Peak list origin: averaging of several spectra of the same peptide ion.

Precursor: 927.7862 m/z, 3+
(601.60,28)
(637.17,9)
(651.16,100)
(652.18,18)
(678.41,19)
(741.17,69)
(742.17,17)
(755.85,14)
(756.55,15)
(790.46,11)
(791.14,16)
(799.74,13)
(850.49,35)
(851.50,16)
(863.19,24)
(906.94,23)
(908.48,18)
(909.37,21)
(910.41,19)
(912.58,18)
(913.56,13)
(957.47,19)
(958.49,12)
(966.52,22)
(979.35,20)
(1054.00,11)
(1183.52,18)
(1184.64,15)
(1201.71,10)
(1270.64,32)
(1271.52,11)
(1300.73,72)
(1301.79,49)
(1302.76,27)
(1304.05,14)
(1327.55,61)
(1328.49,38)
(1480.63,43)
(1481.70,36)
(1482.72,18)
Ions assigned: 678.41 y5, 850.49 y7, 979.35 y8, 1183.52 y10, 1270.64 y11, 1480.63 y13, 741.17 y13²⁺, 790.46 y14²⁺, 912.58 y16²⁺, 1054.00 y18²⁺, 1327.55 y23²⁺, 756.55 b13²⁺, 966.52 b17²⁺, 1304.05 b23²⁺, 851.50 y7 13C, 1271.52 y11 13C, 1481.70 y13 13C
Best match: (me2)-VGYN(deam)PDK(ac)IPFVPISGFEGDNM(ox)IER
Reliability: strong
Next best: none
PTMs: dimethylation on the N-terminus, deamidation on N4, acetylation on K7 and oxidation on M21
Chemical formula: C126H189N29O40S
Theoretical neutral mass: 2780.3367 Da
Residues the ladder does not order: G2-D6, K7-I8, P9-F10, P12-I13, G15-F16, G18-D19, N20-E23

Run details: Species of origin: Arabidopsis thaliana. How were the ions fragmented? By CID. Fragment m/z values are accurate only to about 0.5.